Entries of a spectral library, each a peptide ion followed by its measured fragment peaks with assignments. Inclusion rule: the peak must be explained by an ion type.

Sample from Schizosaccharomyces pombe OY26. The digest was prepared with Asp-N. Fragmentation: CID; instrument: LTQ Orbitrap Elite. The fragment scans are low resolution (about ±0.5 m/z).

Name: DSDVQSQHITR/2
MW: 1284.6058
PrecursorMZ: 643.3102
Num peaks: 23
276.1 21 y2
300.0 24 b3-H2O
318.1 30 b3
389.2 37 y3
417.1 15 b4
484.9 36 y8(2+)
526.3 51 y4
527.4 18 y4 iso1
542.4 30 y9(2+)
545.3 7 b5
585.9 54 y10(2+)
654.3 19 y5
724.3 8 y6-NH3
741.4 100 y6
742.4 33 y6 iso1
851.4 8 y7-H2O
852.4 16 y7-NH3
853.3 7 y7-NH3 iso1
869.4 74 y7
870.4 30 y7 iso1
897.3 12 b8
1010.4 17 b9
1011.4 6 b9 iso1
ID confidence: 99%